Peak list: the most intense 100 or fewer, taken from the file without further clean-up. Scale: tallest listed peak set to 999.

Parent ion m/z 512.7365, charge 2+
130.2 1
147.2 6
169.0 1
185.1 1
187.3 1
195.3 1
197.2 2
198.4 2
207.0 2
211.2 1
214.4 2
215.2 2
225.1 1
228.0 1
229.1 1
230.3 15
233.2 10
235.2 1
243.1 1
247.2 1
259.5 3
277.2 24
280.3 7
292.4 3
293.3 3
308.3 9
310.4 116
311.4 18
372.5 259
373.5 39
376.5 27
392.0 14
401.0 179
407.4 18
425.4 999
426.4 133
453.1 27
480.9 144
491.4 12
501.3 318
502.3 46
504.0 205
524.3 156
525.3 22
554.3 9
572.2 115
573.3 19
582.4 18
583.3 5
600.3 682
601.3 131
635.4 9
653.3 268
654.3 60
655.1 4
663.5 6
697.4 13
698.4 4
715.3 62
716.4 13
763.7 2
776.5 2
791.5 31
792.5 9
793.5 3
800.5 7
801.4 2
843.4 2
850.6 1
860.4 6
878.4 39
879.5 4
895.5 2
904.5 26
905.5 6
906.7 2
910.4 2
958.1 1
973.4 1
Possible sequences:
- [-17.0265]-QIM[+15.9949]EVDYK [99%]
Precursor error: +0.1 ppm; Matched intensity: 78%; Bond coverage: 6 of 7; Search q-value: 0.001; Source protein: NAD(P)H-quinone oxidoreductase chain 5 (ndhF, Q55429); Location: 625-632
Explained peaks:
y6^2: 401.0
y3: 425.4
y3+i: 426.4
b4: 501.3
b4+i: 502.3
precursor-H2O^2: 504.0
y4: 524.3
y4+i: 525.3
a5: 572.2
b5: 600.3
b5+i: 601.3
y5: 653.3
y5+i: 654.3
b6: 715.3
b6+i: 716.4
b7: 878.4
b7+i: 879.5

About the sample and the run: Sample: Synechocystis sp. PCC 6803. Digestion of the proteins employed trypsin. Acquisition instrument: LTQ Orbitrap Velos. MS2 resolution: low (0.5 m/z tolerance).